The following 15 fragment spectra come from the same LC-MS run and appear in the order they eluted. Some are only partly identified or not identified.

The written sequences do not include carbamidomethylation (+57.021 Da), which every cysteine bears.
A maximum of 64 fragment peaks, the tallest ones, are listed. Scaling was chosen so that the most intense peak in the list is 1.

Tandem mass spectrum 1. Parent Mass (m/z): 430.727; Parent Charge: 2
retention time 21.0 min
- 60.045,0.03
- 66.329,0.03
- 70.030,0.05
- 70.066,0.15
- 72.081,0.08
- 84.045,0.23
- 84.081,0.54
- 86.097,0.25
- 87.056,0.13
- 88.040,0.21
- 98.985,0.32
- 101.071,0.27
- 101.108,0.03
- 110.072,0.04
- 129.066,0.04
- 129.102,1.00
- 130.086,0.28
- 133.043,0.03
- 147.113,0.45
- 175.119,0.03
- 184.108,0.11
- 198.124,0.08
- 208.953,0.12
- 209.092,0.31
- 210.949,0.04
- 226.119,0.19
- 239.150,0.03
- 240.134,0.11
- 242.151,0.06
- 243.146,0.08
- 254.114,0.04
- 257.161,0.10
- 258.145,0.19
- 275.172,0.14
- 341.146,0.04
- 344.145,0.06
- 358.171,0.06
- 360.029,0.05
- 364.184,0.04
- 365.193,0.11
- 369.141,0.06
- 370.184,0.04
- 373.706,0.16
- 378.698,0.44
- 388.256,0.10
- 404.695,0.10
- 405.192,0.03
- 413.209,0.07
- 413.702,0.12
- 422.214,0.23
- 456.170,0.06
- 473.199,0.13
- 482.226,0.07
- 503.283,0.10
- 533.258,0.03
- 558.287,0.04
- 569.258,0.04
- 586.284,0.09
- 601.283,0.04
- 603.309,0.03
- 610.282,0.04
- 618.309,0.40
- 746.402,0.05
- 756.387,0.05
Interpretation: KEAEQQK
Estimated confidence: possible, 50%
Observed mass: 859.439 Da
Peak identities: Imm-E-H2O at 84.045; Imm-K-NH3 at 84.081; Imm-Q at 101.071; a1 at 101.108; y1-H2O at 129.102; y1-NH3 at 130.086; y1 at 147.113; b2-H2O at 240.134; y2-H2O at 257.161; b2 at 258.145; y2 at 275.172; y6-NH3^2 at 358.171; precursor-NH3^2 at 422.214; a5 at 558.287; b5-NH3 at 569.258; b5 at 586.284; y5 at 603.309

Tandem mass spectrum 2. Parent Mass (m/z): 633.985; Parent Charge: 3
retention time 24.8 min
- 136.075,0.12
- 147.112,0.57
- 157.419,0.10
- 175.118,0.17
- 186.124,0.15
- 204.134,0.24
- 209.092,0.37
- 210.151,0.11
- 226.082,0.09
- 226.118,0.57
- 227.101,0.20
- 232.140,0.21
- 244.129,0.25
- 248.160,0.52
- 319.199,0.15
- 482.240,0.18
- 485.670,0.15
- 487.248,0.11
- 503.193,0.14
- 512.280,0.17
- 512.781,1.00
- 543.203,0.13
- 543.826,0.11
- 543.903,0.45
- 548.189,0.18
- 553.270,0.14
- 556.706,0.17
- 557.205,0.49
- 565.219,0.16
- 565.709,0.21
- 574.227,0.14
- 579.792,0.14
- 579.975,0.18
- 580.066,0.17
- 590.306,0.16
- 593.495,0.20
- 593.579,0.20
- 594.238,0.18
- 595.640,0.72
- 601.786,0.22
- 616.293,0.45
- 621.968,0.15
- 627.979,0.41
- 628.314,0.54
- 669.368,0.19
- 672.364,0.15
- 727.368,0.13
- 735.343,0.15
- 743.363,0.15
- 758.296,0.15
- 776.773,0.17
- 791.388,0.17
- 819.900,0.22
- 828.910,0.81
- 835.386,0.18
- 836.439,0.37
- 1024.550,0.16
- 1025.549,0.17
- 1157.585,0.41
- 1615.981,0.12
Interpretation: DKGEQGKPSHSETSLATK
Estimated confidence: probable, 90%
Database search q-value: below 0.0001; Observed mass: 1898.933 Da
Peak identities: y1 at 147.112; b2-H2O at 226.118; b2-NH3 at 227.101; b2 at 244.129; y2 at 248.160; y3 at 319.199; y9^2 at 487.248; y17^3 at 595.640; precursor-H2O^3 at 627.979; precursor-NH3^3 at 628.314; y14-NH3^2 at 727.368; b7 at 743.363; b15^2 at 791.388; y16-H2O^2 at 819.900; y16^2 at 828.910; y8 at 836.439; y11 at 1157.585

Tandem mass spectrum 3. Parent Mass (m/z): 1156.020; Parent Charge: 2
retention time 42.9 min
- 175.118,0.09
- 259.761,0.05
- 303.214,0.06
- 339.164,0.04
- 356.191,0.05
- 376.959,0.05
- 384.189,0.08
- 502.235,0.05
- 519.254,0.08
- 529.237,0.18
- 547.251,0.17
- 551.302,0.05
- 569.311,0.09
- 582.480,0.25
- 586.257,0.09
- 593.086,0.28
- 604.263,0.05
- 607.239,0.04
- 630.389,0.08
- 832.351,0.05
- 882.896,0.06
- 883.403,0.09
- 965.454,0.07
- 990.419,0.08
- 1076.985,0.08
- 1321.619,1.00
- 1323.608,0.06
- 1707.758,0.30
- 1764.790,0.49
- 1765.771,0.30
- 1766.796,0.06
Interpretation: TGGPAYGPSSDPSTASETESEKR
Estimated confidence: probable, 90%
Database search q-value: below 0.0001; Observed mass: 2310.025 Da
Peak identities: y1 at 175.118; y2 at 303.214; a5 at 356.191; b5 at 384.189; a6 at 519.254; b6-H2O at 529.237; b6 at 547.251; b7-H2O at 586.257; b7 at 604.263; y17^2 at 882.896; y17^2 M+1 at 883.403; y8 at 965.454; b11 at 990.419; y21^2 at 1076.985; y12 at 1321.619; y16 at 1707.758; y17 at 1764.790

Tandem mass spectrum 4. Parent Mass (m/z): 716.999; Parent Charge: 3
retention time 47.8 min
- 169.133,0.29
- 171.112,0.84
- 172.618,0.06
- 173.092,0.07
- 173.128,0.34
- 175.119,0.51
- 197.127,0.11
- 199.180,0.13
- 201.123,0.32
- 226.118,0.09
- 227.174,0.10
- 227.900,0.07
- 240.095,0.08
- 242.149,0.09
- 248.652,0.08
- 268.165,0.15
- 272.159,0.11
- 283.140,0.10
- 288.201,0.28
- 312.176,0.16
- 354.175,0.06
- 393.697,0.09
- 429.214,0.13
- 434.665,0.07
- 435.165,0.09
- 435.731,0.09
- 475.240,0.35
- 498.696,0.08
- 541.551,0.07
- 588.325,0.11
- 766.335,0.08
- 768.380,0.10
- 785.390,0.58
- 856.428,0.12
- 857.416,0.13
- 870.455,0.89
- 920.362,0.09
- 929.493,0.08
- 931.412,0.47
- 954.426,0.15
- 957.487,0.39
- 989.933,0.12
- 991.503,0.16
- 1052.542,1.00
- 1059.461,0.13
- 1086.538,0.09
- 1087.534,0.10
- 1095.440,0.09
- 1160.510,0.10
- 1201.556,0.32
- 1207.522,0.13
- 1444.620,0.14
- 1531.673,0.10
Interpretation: AVASSTTSNEDESPGQIYHR
Estimated confidence: confident, 99%
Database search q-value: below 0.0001; Observed mass: 2147.975 Da
Peak identities: b2 at 171.112; y1 at 175.119; b3 at 242.149; int PGQ at 283.140; y2 at 312.176; y7^2 at 435.731; y3 at 475.240; y4 at 588.325; y13^2 at 766.335; y7 at 870.455; y17^2 at 954.426; y8 at 957.487; y18^2 at 989.933; y9 at 1086.538; y9 M+1 at 1087.534; y10 at 1201.556; y13 at 1531.673

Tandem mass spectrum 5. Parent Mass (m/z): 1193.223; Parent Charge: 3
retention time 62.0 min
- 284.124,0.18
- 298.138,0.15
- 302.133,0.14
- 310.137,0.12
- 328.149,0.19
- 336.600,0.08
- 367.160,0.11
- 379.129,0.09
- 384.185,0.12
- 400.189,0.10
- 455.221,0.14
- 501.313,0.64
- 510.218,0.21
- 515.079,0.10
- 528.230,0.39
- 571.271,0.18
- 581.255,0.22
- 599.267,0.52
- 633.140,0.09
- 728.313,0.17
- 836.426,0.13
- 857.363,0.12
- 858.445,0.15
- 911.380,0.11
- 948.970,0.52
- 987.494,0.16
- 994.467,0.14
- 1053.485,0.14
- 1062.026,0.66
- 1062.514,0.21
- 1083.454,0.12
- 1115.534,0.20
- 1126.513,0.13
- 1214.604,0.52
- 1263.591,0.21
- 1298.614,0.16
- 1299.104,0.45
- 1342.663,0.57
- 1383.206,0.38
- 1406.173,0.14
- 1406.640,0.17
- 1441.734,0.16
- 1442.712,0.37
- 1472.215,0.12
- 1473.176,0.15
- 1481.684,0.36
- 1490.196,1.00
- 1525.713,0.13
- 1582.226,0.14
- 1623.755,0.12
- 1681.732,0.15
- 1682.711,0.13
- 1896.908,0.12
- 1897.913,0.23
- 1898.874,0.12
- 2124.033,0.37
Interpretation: APETEAPASQAGTDEPEPEGTAVQVQENQDTRPK
Estimated confidence: probable, 90%
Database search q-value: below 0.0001; Observed mass: 3576.647 Da
Peak identities: int PEG at 284.124; b3 at 298.138; int TEA at 302.133; int PET-H2O at 310.137; int PET at 328.149; int PASQ at 384.185; int PASQA at 455.221; y4 at 501.313; b5-H2O at 510.218; b5 at 528.230; a6 at 571.271; b6-H2O at 581.255; b6 at 599.267; y7 at 858.445; y17^2 at 948.970; y8 at 987.494; b11 at 1053.485; y19^2 at 1062.026; y9 at 1115.534; y10 at 1214.604; y24^2 at 1298.614; y24^2 M+1 at 1299.104; y11 at 1342.663; y26^2 at 1406.173; y12 at 1441.734; y28-NH3^2 at 1481.684; y28^2 at 1490.196; y29^2 at 1525.713; b17 at 1681.732; y17 at 1896.908; y17 M+1 at 1897.913

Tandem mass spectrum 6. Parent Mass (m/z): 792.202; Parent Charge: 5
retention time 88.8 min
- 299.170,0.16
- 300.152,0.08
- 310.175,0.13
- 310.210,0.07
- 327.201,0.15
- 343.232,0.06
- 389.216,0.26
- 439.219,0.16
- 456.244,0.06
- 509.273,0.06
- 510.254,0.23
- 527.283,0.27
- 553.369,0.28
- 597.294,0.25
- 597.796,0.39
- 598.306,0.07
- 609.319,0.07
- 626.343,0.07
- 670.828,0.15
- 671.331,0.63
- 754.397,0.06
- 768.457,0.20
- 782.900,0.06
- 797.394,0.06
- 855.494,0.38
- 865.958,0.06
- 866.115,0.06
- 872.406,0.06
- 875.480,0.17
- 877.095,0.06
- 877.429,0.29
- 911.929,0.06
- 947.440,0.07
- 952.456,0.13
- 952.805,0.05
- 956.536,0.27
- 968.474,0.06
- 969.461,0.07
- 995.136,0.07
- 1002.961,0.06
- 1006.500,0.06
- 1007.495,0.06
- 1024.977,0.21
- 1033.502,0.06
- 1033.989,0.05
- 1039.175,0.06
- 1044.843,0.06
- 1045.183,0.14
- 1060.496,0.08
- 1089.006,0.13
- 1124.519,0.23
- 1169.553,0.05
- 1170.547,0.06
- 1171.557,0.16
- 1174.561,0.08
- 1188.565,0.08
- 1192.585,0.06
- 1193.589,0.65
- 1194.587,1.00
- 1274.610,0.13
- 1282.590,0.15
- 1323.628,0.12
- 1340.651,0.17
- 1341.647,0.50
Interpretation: QVVEAVQAPVQERPEAEEERDSLGPEQTSSQPLVPK
Estimated confidence: probable, 90%
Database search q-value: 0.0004; Observed mass: 3955.974 Da
Peak identities: int AVQ at 299.170; int VEA at 300.152; b3-NH3 at 310.175; int PLV at 310.210; b3 at 327.201; y3 at 343.232; b4-NH3 at 439.219; b4 at 456.244; b5-H2O at 509.273; b5-NH3 at 510.254; b5 at 527.283; y5 at 553.369; b6-NH3 at 609.319; b6 at 626.343; b7 at 754.397; y7 at 768.457; b21^3 at 797.394; y8 at 855.494; y9 at 956.536; y28^3 at 1044.843; y28^3 M+1 at 1045.183

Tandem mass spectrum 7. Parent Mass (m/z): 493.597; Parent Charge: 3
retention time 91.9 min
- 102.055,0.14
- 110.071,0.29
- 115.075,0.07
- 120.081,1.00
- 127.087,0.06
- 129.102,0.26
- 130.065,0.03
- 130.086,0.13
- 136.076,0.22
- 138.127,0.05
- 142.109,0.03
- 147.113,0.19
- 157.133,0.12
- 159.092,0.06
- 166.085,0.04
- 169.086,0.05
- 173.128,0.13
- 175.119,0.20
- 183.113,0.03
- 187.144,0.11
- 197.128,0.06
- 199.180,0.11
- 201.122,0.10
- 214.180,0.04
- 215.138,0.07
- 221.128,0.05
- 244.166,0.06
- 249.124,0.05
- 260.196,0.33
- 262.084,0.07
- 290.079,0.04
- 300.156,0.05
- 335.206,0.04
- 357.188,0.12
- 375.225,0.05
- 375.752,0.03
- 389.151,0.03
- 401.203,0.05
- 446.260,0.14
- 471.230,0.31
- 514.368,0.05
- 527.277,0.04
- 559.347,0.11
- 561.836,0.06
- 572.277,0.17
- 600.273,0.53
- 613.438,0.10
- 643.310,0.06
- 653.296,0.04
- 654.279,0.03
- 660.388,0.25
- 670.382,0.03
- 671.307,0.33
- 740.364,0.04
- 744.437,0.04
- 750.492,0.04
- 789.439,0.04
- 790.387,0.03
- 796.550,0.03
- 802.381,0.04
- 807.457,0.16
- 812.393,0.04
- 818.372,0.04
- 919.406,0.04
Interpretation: RAENEAFTLADLK via the M+1 peak
Estimated confidence: probable, 90%
Observed mass: 1477.769 Da (M+1 peak)
Peak identities: Imm-E at 102.055; Imm-F at 120.081; y1-H2O at 129.102; y1-NH3 at 130.086; y1 at 147.113; int TL-CO at 187.144; int TL-H2O at 197.128; int TL at 215.138; int FT-CO at 221.128; int FT at 249.124; y2 at 260.196; int LAD at 300.156; b3 at 357.188; y3 at 375.225; int TLAD at 401.203; y4 at 446.260; b4 at 471.230; y5 at 559.347; a5 at 572.277; b5 at 600.273; a6 at 643.310; b6-H2O at 653.296; b6-NH3 at 654.279; y6 at 660.388; b6 at 671.307; y7-H2O at 789.439; a7 at 790.387; y7 at 807.457; b7 at 818.372

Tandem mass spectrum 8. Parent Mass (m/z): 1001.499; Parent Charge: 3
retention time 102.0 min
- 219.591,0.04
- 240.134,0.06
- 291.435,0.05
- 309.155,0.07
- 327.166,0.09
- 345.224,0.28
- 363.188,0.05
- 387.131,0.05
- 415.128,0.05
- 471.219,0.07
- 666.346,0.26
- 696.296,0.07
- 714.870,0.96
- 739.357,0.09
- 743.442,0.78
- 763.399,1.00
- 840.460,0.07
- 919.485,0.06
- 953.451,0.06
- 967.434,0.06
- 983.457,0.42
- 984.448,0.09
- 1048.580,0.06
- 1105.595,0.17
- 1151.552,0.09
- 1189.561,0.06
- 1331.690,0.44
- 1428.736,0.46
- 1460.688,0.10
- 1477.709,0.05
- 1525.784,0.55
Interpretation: GGQEVGNAAQAPAPAASPPPEGPVLTFQSEK
Estimated confidence: probable, 90%
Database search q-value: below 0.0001; Observed mass: 3001.475 Da
Peak identities: int APA at 240.134; int PAAS at 327.166; y3 at 363.188; b5 at 471.219; y12^2 at 666.346; b8-NH3 at 696.296; y13^2 at 714.870; y6 at 739.357; y14^2 at 763.399; b11 at 983.457; y9 at 1048.580; y10 at 1105.595; b13 at 1151.552; y12 at 1331.690; y13 at 1428.736; b17-NH3 at 1460.688; b17 at 1477.709; y14 at 1525.784

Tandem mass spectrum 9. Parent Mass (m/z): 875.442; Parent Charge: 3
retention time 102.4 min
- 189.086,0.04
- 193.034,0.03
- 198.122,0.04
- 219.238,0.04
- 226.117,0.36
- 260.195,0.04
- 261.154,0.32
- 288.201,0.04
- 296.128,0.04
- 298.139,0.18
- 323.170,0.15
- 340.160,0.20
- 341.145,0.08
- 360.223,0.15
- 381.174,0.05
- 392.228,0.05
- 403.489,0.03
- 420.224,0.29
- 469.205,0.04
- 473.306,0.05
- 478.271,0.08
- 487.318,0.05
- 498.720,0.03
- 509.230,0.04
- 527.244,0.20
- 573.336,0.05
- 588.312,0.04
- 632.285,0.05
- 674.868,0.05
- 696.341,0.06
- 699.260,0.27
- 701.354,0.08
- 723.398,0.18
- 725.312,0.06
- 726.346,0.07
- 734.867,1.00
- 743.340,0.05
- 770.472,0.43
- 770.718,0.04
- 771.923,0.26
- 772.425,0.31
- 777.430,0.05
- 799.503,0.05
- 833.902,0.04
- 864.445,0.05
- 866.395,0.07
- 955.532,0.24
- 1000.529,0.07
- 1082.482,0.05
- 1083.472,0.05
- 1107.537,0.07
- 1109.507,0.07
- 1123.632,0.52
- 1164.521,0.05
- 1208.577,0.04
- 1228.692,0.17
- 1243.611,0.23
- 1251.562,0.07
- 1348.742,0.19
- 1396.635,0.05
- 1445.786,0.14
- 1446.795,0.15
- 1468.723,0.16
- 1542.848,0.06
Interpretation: DTPAETQPQNPPPQPAPNAWQVIK
Estimated confidence: probable, 90%
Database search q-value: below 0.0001; Observed mass: 2623.304 Da
Peak identities: a2 at 189.086; y2 at 260.195; b3-H2O at 296.128; int PAE at 298.139; int PPQ at 323.170; int PQN at 340.160; int PPPQ at 420.224; y8^2 at 478.271; y4 at 487.318; int PAETQ at 527.244; int PPPQPA at 588.312; y12^2 at 674.868; int PNAWQV at 696.341; y13^2 at 723.398; b7-H2O at 725.312; y14^2 at 771.923; y14^2 M+1 at 772.425; y8 at 955.532; b10 at 1082.482; y10 at 1123.632; y12 at 1348.742; y13 at 1445.786; y13 M+1 at 1446.795; y14 at 1542.848

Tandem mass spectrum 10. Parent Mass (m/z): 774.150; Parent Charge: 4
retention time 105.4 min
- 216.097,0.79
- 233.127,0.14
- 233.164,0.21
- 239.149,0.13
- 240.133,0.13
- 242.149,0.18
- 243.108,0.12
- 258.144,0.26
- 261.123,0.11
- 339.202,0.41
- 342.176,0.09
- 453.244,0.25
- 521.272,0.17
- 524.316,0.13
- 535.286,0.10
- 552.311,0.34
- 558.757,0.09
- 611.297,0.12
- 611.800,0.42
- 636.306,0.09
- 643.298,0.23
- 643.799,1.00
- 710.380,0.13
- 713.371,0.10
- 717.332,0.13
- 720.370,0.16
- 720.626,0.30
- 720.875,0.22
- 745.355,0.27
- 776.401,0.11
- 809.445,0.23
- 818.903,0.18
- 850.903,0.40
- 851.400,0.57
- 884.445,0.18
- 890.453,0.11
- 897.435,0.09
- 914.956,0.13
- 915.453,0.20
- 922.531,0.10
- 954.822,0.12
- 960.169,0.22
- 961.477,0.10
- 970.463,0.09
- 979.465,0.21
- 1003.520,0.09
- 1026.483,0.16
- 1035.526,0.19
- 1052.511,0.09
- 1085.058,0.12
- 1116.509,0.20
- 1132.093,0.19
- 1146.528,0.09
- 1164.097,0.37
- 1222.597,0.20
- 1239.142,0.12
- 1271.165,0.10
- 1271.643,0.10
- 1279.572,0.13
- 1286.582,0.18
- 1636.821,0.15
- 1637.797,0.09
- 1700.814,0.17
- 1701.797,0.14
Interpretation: SQPLQNVSAVLQKPNPLYHQNTDM(+15.99)VQK
Estimated confidence: confident, 99%
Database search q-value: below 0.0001; Observed mass: 3092.571 Da
Peak identities: b2 at 216.097; y2-NH3 at 258.144; int QPL at 339.202; int QNV at 342.176; int PLQN at 453.244; y4 at 521.272; int PLQNV at 552.311; y9^2 at 558.757; y5 at 636.306; y12^2 at 745.355; y20^3 at 776.401; y14-CH4SO^2 at 818.903; y14^2 at 850.903; y7 at 851.400; y15^2 at 914.956; y8-CH4SO at 915.453; y25^3 at 960.169; y16-NH3^2 at 970.463; y8 at 979.465; y17^2 at 1035.526; y9-CH4SO at 1052.511; y18^2 at 1085.058; y9 at 1116.509; y20-CH4SO^2 at 1132.093; y20^2 at 1164.097; y10 at 1279.572; y14 at 1700.814

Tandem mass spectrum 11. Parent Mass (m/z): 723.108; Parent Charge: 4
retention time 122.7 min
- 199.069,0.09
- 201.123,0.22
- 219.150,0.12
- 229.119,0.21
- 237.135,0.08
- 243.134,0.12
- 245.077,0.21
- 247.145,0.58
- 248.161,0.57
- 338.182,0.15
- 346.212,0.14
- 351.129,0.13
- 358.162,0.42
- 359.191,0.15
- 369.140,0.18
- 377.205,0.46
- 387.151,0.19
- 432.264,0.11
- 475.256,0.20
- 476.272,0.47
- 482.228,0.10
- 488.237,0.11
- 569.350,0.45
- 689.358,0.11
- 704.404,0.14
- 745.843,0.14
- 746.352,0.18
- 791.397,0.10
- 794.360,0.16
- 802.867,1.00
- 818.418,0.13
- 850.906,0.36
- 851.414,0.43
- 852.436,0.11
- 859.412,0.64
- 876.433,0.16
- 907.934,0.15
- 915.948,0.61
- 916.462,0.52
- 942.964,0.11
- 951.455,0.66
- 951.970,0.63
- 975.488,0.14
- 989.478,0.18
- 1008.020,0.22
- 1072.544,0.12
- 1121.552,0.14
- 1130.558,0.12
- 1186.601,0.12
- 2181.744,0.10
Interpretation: ESTSLLDELALINNGSDKGNEQEKER
Estimated confidence: probable, 90%
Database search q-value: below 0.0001; Observed mass: 2888.403 Da
Peak identities: b2-H2O at 199.069; int SL at 201.123; int LD at 229.119; int EL at 243.134; int DE at 245.077; int LDE at 358.162; b4-H2O at 387.151; y3 at 432.264; y5 at 689.358; y13^2 at 745.843; b7 at 746.352; y21^3 at 791.397; y14-NH3^2 at 794.360; y14^2 at 802.867; y15-NH3^2 at 850.906; y15-NH3^2 M+1 at 851.414; y15^2 at 859.412; y16^2 at 915.948; y17-NH3^2 at 942.964; y17^2 at 951.455; y8 at 989.478; y18^2 at 1008.020; y19^2 at 1072.544; y20-NH3^2 at 1121.552; y21^2 at 1186.601

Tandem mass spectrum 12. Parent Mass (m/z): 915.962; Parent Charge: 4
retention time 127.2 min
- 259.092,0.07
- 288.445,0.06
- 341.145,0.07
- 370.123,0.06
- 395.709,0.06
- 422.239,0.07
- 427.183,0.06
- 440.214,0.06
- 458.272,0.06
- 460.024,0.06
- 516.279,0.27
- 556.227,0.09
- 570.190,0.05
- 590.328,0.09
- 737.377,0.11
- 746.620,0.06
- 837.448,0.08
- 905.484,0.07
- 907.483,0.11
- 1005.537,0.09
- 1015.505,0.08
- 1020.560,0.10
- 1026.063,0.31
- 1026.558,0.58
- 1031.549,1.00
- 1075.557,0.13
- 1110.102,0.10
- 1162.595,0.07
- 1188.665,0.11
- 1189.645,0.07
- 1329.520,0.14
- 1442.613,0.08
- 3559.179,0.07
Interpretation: EEEEEKEPEAELPAPPQVSVEVALPPPVEHEVK
Estimated confidence: possible, 60%
Observed mass: 3659.819 Da
Peak identities: b2 at 259.092; b3-H2O at 370.123; int PPQV at 422.239; int EPEA at 427.183; y9^2 at 516.279; b9-H2O^2 at 556.227; int PAPPQV at 590.328; y7 at 837.448; y19^2 at 1026.063; y19^2 M+1 at 1026.558; y9 at 1031.549; y21^2 at 1110.102; b11 at 1329.520; b12 at 1442.613

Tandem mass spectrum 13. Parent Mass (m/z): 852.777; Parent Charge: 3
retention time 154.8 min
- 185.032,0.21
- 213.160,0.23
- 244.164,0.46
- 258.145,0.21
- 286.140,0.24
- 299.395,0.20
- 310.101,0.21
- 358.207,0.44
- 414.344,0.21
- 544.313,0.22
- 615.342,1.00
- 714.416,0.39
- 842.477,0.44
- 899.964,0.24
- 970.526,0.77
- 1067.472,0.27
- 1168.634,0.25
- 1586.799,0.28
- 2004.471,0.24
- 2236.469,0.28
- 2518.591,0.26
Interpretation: DGLTQADKDTLDSLLQQVASVNPK
Estimated confidence: probable, 90%
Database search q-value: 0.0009; Observed mass: 2555.309 Da
Peak identities: y2 at 244.164; a3 at 258.145; b3 at 286.140; y3 at 358.207; y5 at 544.313; y6 at 615.342; y7 at 714.416; y8 at 842.477; y9 at 970.526; b15 at 1586.799

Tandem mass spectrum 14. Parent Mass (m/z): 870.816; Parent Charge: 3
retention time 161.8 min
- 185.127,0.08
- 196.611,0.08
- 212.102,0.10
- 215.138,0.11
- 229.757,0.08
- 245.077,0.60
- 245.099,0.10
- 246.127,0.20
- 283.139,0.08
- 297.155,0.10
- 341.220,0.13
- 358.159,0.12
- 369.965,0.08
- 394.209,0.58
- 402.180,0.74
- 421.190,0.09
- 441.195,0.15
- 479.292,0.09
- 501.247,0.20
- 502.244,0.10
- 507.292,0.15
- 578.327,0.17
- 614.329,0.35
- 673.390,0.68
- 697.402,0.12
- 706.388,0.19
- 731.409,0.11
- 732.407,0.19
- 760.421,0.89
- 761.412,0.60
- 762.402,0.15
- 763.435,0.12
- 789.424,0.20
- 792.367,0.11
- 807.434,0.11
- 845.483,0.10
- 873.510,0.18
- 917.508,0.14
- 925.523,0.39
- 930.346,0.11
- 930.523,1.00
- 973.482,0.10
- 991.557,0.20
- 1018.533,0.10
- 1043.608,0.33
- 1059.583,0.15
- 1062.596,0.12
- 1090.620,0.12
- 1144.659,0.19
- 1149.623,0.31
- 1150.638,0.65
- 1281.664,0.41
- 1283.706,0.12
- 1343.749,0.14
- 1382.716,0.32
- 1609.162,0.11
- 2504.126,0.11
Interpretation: CLQVLFPPAQIAQTLGISPTQLSK
Estimated confidence: probable, 90%
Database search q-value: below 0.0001; Observed mass: 2609.426 Da
Peak identities: int IA at 185.127; int TL at 215.138; a2 at 246.127; int PAQ at 297.155; int LQV at 341.220; int PPAQ at 394.209; b3 at 402.180; b4 at 501.247; int PPAQI at 507.292; int PPAQIA at 578.327; b5 at 614.329; y6 at 673.390; y7 at 760.421; b6 at 761.412; y8 at 873.510; y18^2 at 925.523; y9 at 930.523; y10 at 1043.608; y11 at 1144.659; y13 at 1343.749

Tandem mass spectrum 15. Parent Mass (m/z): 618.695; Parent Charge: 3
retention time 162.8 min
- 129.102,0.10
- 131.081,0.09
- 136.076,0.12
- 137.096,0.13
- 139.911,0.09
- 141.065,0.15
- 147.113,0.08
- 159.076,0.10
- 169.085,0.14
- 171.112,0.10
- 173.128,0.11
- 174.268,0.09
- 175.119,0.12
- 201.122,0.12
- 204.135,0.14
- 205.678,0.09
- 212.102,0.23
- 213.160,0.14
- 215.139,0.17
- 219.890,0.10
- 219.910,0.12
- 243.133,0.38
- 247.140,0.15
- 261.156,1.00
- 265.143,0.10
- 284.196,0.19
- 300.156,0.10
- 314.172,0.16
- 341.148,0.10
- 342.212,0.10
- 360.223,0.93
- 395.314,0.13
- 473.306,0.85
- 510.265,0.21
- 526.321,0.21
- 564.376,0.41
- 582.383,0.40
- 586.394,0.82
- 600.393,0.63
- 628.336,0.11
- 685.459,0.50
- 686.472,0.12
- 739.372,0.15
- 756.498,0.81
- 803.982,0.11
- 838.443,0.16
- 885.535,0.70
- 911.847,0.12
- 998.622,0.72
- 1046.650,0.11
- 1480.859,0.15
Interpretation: GTAQGLQTVLEAVILVGGK
Estimated confidence: confident, 99%
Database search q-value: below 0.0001; Observed mass: 1853.063 Da
Peak identities: y1-H2O at 129.102; y3^2 at 131.081; b2-H2O at 141.065; y1 at 147.113; b2 at 159.076; int GL at 171.112; int TV-CO at 173.128; int TV at 201.122; y2 at 204.135; b3-H2O at 212.102; int VL at 213.160; int LE-CO at 215.139; int LE at 243.133; y3 at 261.156; int AVI at 284.196; int EAV at 300.156; int LEA at 314.172; b4-NH3 at 341.148; y4-H2O at 342.212; y4 at 360.223; y5 at 473.306; b6-H2O at 510.265; y6 at 586.394; y7 at 685.459; b8-H2O at 739.372; y8 at 756.498; y16-H2O^2 at 803.982; b9-H2O at 838.443; y9 at 885.535; y10 at 998.622

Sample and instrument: Sample from Mus musculus. Conditions of this sample: strain: Pkd1 flox/flox; Pax8rtTA; TetOCre; material: primary kidney cell culture; extract: anti-Anks3 immunoprecipitate, 75 kDa gel band. Proteins were proteolysed with trypsin. Acquired on Q Exactive Plus.